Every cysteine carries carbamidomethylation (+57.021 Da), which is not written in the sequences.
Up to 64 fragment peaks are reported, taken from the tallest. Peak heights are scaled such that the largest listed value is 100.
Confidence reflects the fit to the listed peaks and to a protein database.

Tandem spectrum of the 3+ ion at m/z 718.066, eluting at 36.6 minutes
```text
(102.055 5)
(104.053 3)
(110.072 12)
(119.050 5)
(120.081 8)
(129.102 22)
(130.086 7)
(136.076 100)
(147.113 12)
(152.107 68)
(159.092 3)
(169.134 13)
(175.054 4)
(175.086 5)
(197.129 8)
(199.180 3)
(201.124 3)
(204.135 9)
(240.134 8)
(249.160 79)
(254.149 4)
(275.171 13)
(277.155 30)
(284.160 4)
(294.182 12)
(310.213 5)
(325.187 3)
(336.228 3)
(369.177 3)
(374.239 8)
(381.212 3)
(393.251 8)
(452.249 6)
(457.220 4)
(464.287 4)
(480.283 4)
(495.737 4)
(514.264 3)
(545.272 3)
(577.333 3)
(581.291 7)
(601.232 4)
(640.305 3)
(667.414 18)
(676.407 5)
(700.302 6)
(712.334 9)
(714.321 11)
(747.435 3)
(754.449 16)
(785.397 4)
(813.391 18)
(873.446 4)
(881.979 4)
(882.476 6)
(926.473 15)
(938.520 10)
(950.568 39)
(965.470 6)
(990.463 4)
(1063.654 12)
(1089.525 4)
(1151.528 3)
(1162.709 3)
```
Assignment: YLLDQGYHVIPVSPK[Crotonyl]VAGK 99%
Modifications: crotonylation on K15; Formula: C102H158N24O27; Calculated mass: 2151.1728 Da; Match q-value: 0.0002; Measured neutral mass: 2151.176 Da
Matched peaks:
```text
(102.055 5) none
(104.053 3) none
(110.072 12) imm H
(119.050 5) none
(120.081 8) none
(129.102 22) y1-H2O
(130.086 7) y1-NH3
(136.076 100) imm Y
(147.113 12) y1
(152.107 68) none
(159.092 3) none
(169.134 13) int(PV-CO)
(175.054 4) none
(175.086 5) none
(197.129 8) int(PV)
(199.180 3) none
(201.124 3) none
(204.135 9) y2
(240.134 8) none
(249.160 79) a2
(254.149 4) none
(275.171 13) y3
(277.155 30) b2
(284.160 4) int(PVS)
(294.182 12) int(PK[Crotonyl])
(310.213 5) int(VIP)
(325.187 3) none
(336.228 3) none
(369.177 3) none
(374.239 8) y4
(381.212 3) int(SPK[Crotonyl])
(393.251 8) int(PK[Crotonyl]V)
(452.249 6) none
(457.220 4) int(GYHV)
(464.287 4) int(PK[Crotonyl]VA)
(480.283 4) int(VSPK[Crotonyl])
(495.737 4) b8²⁺
(514.264 3) none
(545.272 3) b9²⁺
(577.333 3) int(PVSPK[Crotonyl])
(581.291 7) none
(601.232 4) none
(640.305 3) none
(667.414 18) y6
(676.407 5) int(PVSPK[Crotonyl]V)
(700.302 6) none
(712.334 9) none
(714.321 11) none
(747.435 3) none
(754.449 16) y7
(785.397 4) none
(813.391 18) none
(873.446 4) none
(881.979 4) y16²⁺
(882.476 6) y16²⁺ iso1
(926.473 15) none
(938.520 10) y17²⁺
(950.568 39) y9
(965.470 6) none
(990.463 4) b8
(1063.654 12) y10
(1089.525 4) none
(1151.528 3) none
(1162.709 3) y11
```

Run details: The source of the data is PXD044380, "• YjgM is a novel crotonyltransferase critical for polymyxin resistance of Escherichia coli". Organism(s): Escherichia coli. Experimental condition: material: whole-cell protein; genotype: wild type; extract: crotonyl-lysine peptide enrichment. Peptides were generated by digestion with trypsin. How were the spectra acquired? On Q Exactive, using HCD.